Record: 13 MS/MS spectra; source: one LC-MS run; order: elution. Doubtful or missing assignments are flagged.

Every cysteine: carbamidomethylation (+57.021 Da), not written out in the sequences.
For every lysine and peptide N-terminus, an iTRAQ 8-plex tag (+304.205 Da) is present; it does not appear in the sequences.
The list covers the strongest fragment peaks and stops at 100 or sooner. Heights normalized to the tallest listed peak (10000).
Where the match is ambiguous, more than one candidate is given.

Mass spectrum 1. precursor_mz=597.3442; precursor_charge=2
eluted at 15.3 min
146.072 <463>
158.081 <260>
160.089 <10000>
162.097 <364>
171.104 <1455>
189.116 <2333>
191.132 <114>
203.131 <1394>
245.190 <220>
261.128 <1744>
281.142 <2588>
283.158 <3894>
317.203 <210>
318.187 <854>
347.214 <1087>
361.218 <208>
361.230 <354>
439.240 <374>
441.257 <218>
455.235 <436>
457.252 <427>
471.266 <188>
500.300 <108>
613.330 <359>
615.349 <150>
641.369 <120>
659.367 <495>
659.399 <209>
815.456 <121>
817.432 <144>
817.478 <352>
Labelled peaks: -
Proposed sequence: none found
Observed mass: 1192.674 Da

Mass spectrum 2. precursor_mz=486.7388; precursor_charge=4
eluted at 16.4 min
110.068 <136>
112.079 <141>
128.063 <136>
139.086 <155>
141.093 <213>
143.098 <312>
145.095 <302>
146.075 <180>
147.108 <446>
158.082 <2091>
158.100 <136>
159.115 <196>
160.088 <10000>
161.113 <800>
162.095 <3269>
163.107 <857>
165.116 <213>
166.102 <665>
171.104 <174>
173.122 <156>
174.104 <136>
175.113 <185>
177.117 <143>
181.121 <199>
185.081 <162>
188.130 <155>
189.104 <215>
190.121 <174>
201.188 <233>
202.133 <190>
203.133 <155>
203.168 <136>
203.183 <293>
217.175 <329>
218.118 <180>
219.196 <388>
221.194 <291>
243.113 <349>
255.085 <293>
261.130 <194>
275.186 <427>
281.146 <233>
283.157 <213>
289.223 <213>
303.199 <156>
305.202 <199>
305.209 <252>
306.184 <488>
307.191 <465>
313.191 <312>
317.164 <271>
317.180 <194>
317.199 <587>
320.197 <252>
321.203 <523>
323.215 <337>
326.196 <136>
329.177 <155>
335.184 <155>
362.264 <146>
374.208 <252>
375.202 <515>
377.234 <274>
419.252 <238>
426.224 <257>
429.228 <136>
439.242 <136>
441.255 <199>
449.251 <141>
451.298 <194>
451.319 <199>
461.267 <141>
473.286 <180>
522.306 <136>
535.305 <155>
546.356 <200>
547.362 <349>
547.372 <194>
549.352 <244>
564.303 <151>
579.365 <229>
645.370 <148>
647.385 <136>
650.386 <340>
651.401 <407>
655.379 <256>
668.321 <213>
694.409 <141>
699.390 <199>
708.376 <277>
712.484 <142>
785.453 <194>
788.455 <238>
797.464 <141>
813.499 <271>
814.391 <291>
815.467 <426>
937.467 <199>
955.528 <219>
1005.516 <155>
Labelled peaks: -
Proposed sequence: unknown
Observed mass: 1942.926 Da

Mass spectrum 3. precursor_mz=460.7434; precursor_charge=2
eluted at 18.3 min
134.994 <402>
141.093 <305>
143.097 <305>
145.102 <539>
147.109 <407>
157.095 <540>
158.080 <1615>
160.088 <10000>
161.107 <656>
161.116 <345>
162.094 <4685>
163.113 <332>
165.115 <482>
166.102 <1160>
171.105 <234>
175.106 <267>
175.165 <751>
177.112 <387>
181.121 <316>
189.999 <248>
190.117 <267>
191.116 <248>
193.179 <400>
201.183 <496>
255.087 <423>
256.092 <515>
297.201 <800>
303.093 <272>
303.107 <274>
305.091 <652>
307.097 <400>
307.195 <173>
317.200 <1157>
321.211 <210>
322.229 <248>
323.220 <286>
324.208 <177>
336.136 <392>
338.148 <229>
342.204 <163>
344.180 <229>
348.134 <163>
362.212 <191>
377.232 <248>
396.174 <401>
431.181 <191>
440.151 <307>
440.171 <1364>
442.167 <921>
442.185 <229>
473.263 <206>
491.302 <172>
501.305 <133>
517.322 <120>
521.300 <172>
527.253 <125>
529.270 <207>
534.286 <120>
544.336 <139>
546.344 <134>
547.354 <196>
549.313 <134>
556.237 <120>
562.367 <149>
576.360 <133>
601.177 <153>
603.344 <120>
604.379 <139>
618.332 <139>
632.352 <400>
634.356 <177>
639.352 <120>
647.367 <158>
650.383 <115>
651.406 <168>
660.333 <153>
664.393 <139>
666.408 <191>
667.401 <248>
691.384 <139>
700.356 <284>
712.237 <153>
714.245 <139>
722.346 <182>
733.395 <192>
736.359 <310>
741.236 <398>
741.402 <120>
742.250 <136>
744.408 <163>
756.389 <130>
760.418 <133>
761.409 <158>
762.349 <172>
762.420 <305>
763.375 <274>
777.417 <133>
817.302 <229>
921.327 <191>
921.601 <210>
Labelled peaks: -
Proposed sequence: no reliable match
Observed mass: 919.472 Da

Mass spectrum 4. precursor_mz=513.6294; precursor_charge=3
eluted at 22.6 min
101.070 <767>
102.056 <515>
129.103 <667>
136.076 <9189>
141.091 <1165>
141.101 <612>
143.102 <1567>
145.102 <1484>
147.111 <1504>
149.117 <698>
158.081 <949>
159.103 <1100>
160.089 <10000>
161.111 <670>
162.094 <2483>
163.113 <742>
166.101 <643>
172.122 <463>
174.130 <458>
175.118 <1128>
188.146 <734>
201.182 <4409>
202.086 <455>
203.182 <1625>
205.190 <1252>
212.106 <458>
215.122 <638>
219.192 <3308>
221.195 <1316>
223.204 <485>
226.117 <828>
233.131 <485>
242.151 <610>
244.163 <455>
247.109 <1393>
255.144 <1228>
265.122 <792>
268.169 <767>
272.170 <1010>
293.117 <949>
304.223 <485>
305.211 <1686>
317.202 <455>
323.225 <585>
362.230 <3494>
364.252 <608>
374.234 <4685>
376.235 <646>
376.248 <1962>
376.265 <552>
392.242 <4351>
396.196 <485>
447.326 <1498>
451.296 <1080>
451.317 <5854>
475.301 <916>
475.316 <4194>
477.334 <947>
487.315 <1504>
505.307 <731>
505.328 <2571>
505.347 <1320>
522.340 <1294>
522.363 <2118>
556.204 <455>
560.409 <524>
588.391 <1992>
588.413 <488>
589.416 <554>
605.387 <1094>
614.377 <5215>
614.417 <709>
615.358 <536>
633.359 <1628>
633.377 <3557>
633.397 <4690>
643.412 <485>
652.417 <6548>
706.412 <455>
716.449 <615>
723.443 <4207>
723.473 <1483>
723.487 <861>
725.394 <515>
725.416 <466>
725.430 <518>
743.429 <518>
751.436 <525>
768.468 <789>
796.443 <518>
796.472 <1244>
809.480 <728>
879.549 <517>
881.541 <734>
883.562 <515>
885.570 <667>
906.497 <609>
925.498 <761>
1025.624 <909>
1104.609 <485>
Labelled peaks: 101.070 immonium Q | 102.056 immonium E | 136.076 immonium Y | 305.211 tag ion | 364.252 a1 | 392.242 b1 | 451.317 y1 | 477.334 a2 | 487.315 b2-18 | 505.328 b2 | 605.387 a3 | 614.377 y2 | 633.397 b3 | 725.416 y3-18 | 743.429 y3 | 796.443 b4 | 906.497 y4 | 925.498 b5
Proposed sequence: SLQYEYK - probable, 90%
Molecular formula: C57[13C]14H111N15[15N]2O20 | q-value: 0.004 | Species: Mus musculus | Observed mass: 1537.866 Da | Order not fixed by the main ion series: none

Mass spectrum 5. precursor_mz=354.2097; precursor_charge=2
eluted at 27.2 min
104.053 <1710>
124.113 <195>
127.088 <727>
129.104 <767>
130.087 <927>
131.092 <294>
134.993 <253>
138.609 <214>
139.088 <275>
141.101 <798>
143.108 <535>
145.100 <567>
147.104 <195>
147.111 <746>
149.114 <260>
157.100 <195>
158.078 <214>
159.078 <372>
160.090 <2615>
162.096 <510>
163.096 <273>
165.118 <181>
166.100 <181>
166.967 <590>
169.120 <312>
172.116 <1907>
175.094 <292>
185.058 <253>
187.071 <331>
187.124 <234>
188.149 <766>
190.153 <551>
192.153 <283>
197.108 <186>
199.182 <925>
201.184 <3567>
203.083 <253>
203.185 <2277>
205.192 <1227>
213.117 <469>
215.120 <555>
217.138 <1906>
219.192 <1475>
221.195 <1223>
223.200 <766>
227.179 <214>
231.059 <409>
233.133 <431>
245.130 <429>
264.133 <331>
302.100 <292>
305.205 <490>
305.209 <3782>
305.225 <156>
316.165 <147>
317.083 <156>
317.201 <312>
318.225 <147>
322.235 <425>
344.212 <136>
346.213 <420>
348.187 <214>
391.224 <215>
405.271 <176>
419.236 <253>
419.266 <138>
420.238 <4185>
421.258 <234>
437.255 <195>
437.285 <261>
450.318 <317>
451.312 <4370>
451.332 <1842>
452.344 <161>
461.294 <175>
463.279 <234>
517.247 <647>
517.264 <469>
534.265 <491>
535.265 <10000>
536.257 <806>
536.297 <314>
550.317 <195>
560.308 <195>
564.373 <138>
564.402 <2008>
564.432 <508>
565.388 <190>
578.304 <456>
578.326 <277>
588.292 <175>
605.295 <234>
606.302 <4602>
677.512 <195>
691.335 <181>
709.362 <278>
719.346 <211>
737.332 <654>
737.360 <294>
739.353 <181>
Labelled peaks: -
Proposed sequence: no peptide assigned
Observed mass: 706.405 Da

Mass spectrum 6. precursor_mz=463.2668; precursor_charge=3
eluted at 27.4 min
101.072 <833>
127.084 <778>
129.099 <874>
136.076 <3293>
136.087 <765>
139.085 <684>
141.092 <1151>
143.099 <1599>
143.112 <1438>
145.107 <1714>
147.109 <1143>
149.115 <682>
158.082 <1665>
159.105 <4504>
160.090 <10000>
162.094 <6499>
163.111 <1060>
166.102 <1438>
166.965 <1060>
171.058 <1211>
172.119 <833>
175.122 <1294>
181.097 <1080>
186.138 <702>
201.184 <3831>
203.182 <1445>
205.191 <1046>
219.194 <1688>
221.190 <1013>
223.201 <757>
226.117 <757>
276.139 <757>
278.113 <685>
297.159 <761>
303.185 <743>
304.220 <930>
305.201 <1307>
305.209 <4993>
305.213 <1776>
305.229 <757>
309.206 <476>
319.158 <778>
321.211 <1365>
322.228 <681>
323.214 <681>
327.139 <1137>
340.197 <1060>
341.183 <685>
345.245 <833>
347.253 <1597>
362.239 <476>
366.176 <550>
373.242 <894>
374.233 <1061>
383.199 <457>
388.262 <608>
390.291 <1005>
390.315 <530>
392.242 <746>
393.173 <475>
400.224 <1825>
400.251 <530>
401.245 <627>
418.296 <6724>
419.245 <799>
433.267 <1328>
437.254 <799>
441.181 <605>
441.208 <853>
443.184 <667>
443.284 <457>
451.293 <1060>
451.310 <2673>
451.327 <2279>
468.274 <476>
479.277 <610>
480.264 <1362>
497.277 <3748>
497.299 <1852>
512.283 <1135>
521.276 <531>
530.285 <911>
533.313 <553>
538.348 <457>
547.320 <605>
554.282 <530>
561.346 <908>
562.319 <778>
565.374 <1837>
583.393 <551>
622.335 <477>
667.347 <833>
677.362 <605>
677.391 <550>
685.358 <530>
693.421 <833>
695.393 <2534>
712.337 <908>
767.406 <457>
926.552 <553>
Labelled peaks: 101.072 immonium Q | 175.122 y1 | 305.213 tag ion | 383.199 y4-17 | 400.224 y4 | 418.296 b1 | 480.264 y5-17 | 497.277 y5 | 565.374 b2 | 677.362 y7-18 | 693.421 b3 | 695.393 y7
Proposed sequence: IFQPTPPGAR - possible, 60%
Observed mass: 1386.779 Da

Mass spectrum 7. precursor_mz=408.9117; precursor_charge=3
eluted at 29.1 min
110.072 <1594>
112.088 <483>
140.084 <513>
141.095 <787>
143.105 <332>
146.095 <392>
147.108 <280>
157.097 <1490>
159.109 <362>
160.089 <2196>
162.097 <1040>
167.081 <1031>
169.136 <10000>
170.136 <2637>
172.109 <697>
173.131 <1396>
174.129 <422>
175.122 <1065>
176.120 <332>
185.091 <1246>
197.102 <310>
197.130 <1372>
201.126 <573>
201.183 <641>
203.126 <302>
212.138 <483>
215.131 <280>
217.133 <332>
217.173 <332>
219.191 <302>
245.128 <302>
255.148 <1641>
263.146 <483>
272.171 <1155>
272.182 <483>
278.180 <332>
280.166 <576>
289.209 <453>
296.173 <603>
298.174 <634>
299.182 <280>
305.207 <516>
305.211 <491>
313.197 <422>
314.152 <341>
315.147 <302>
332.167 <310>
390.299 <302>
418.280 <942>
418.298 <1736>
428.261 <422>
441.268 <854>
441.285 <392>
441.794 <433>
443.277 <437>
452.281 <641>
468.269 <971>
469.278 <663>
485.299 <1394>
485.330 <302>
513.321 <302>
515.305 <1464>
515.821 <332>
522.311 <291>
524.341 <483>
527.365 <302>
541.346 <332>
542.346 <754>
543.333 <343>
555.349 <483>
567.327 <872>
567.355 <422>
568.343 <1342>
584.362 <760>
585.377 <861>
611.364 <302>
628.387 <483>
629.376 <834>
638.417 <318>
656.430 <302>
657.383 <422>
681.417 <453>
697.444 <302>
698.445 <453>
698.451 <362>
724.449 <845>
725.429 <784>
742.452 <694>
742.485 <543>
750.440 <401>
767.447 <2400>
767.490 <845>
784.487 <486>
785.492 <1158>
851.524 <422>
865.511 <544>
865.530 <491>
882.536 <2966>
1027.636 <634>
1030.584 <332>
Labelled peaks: -
Proposed sequence: unidentified
Observed mass: 1223.713 Da

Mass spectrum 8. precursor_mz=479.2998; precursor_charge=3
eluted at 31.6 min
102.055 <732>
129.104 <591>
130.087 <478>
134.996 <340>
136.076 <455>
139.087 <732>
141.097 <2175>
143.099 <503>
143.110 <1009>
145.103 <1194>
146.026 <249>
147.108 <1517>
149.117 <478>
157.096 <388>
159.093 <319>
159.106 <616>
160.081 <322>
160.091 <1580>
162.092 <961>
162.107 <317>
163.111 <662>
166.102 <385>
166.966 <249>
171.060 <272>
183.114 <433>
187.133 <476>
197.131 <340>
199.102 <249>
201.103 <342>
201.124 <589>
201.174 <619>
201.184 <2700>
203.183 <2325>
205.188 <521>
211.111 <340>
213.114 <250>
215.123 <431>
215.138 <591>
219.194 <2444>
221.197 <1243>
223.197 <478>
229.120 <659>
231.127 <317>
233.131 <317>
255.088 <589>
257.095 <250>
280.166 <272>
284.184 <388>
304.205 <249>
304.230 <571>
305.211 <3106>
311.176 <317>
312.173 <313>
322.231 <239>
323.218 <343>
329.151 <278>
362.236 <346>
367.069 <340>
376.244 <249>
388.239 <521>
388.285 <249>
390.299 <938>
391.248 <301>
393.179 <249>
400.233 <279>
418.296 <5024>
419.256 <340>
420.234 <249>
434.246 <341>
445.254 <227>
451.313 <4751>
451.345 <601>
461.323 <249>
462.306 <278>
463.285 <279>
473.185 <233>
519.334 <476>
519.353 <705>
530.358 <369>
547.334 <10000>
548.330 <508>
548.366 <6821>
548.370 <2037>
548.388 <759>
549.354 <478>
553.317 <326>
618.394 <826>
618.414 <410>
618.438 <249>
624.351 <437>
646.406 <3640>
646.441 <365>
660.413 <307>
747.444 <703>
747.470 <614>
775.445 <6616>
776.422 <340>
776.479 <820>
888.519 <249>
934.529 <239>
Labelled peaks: 102.055 immonium E | 305.211 tag ion | 390.299 a1 | 418.296 b1 | 451.313 y1 | 519.353 a2 | 530.358 y2-18 | 547.334 b2 | 548.370 y2 | 618.414 a3 | 646.406 b3 | 775.445 b4 | 888.519 b5
Proposed sequence: IEVEIPK - probable, 85%
Molecular formula: C52[13C]14H114N14[15N]2O18 | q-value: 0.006 | Species: Mus musculus | Observed mass: 1434.878 Da | Order not fixed by the main ion series: none

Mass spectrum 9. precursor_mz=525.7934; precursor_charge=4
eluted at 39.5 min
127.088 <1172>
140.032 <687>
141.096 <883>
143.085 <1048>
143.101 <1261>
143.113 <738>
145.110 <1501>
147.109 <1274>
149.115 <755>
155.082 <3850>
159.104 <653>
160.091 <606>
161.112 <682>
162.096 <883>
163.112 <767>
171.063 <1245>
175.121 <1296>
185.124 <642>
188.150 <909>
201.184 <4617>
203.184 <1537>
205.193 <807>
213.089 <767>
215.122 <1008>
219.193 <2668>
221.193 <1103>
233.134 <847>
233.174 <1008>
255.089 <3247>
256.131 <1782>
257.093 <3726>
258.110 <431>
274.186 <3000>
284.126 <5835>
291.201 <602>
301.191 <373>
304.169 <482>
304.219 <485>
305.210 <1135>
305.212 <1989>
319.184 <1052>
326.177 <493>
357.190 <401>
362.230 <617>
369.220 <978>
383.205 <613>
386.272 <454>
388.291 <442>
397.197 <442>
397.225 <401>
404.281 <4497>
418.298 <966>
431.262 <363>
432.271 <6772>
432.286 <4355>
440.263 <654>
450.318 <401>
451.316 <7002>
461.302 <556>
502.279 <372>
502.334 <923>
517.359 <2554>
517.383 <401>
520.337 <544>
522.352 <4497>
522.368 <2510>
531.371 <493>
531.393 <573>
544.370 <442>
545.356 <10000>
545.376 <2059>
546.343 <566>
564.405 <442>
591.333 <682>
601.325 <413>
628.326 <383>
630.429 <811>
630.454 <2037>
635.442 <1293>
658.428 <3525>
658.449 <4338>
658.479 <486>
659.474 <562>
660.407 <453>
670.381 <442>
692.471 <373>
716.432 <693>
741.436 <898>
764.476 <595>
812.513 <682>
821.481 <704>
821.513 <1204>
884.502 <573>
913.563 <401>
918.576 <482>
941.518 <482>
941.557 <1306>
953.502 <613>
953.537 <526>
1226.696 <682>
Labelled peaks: 305.210 tag ion | 404.281 b1 | 440.263 y5(2+) | 451.316 y1 | 517.359 b2 | 522.352 y2 | 764.476 y4
Proposed sequence: VLSRDQSMDLEAK - likely, 65%
Observed mass: 2099.144 Da

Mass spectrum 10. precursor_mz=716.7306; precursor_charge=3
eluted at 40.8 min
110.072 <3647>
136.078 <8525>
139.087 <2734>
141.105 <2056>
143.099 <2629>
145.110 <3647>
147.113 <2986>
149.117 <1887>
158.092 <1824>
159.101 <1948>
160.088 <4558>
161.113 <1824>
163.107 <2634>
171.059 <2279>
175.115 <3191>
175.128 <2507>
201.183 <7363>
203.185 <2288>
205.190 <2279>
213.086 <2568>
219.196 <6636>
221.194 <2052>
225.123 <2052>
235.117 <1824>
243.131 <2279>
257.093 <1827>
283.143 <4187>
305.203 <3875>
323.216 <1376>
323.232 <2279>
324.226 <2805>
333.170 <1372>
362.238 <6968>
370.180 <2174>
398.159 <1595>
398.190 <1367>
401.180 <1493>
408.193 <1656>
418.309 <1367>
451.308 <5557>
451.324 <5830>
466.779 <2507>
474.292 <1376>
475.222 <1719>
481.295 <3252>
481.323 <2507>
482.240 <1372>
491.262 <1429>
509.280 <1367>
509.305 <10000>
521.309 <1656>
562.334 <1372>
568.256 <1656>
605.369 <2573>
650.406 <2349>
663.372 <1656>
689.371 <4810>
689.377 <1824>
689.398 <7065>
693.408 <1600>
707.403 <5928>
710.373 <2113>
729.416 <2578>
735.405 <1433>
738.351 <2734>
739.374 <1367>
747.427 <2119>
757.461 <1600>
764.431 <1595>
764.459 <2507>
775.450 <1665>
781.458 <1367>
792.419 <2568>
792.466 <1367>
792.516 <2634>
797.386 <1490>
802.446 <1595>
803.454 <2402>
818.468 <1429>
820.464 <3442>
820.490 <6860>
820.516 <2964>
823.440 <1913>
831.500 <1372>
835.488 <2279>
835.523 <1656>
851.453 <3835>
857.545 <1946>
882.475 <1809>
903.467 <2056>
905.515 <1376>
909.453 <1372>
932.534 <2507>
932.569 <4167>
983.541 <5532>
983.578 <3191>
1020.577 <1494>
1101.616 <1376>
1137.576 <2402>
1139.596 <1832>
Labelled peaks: -
Proposed sequence: unknown
Observed mass: 2147.170 Da

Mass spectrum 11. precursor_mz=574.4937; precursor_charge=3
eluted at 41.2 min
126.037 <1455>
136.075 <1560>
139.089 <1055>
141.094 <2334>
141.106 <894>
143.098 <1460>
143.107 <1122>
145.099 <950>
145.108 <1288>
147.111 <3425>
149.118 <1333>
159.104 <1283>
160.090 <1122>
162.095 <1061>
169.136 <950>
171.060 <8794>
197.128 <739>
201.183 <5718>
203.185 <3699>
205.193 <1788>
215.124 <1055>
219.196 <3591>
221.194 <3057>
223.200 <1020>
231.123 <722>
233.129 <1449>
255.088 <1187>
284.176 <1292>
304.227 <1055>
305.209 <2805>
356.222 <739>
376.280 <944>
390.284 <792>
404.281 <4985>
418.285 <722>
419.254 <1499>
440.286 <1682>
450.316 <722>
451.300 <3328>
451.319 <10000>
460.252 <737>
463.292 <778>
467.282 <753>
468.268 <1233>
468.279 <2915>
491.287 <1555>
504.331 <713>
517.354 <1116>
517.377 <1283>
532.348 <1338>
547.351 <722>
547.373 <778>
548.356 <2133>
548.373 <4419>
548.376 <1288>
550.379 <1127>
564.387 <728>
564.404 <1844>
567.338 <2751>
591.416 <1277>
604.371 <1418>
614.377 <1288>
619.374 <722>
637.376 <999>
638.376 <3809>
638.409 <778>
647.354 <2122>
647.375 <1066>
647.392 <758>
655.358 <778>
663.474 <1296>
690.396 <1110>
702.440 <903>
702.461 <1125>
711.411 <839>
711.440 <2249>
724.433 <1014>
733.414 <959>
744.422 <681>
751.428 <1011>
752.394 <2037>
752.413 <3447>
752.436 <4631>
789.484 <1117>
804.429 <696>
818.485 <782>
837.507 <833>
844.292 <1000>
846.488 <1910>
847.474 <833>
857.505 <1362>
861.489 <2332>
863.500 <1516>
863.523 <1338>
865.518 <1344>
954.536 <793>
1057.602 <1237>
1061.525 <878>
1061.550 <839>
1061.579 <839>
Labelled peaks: -
Proposed sequence: unassigned
Observed mass: 1720.459 Da

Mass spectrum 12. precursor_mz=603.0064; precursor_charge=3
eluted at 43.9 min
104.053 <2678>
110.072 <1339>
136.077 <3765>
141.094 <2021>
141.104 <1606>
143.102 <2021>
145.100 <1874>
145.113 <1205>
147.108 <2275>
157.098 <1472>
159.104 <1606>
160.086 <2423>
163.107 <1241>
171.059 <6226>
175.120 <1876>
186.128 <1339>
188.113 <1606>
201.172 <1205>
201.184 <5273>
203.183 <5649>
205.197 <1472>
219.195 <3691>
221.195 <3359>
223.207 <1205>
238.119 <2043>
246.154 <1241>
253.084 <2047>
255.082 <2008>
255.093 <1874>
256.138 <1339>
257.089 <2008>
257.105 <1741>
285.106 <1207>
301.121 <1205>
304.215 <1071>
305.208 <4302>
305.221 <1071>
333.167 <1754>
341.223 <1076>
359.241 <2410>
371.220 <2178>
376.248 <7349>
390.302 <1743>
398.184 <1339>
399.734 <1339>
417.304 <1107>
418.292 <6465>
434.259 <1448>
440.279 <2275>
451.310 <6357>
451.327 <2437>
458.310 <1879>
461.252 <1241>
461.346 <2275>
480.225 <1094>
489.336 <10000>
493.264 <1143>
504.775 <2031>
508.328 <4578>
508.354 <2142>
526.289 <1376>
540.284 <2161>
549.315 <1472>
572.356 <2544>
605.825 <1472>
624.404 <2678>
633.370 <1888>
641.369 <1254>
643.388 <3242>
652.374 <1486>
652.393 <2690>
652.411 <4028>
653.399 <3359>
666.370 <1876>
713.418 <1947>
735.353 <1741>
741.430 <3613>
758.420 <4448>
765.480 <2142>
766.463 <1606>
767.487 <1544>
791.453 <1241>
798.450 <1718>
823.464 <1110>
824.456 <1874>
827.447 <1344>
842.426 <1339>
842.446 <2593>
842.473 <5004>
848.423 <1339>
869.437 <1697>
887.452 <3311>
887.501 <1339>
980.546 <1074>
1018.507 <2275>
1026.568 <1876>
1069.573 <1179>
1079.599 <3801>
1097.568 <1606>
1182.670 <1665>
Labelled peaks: -
Proposed sequence: no confident match
Observed mass: 1805.997 Da

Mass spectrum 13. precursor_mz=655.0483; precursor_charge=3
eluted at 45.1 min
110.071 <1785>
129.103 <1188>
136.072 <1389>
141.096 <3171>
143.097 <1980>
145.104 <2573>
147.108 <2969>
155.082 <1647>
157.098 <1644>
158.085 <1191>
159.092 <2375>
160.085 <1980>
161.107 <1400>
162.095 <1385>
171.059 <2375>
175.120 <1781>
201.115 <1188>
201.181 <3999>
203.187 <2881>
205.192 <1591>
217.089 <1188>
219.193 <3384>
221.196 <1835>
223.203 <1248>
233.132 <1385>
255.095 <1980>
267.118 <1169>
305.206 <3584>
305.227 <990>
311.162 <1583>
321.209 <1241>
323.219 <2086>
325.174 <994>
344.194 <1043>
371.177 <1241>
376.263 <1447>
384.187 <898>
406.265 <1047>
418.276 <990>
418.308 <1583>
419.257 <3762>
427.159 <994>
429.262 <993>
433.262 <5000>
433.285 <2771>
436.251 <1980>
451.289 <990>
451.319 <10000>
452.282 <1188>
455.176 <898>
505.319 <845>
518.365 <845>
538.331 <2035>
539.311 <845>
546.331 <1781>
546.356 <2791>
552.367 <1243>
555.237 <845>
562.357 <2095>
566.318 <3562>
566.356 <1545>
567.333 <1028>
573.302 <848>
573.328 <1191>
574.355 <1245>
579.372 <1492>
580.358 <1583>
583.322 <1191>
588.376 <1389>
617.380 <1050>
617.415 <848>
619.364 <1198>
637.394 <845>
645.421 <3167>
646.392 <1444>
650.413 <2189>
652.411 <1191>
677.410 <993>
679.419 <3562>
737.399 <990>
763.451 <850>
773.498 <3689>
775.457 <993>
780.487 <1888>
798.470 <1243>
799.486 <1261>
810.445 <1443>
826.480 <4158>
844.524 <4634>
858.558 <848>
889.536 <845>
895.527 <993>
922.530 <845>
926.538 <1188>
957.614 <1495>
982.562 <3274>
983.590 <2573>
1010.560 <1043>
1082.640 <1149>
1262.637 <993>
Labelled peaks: 419.257 b1 | 451.319 y1 | 538.331 a2 | 562.357 y2-17 | 566.318 b2 | 579.372 y2 | 650.413 y3 | 679.419 b3 | 826.480 b4 | 982.562 b6
Proposed sequence: NFLFVGVMTAQK - probable, 95%
Molecular formula: C77[13C]14H147N21[15N]2O22S | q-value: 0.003 | Species: Mus musculus | Observed mass: 1962.123 Da | Order not fixed by the main ion series: V5-G6, V7-T9

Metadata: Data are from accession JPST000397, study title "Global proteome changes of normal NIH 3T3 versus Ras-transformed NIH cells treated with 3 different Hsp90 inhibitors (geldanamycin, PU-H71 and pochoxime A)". Source species: Mus musculus. Cell pellets after 24 h inhibitor or DMSO treatment; tryptic digestion, iTRAQ 8-plex labelling, peptide fractionation, LC-MS/MS on TripleTOF 5600, quantification with ProteinPilot. Sample details: material: cultured fibroblast cells; time: 24 h treatment; medium: DMEM with 10% fetal bovine serum; mixed in run: normal NIH-3T3 and Ras-transformed NIH-3T3 cells treated with vehicle (DMSO), geldanamycin, PU-H71 or pochoxime A. The peptides come from proteins digested with trypsin. Data were collected on TripleTOF 5600.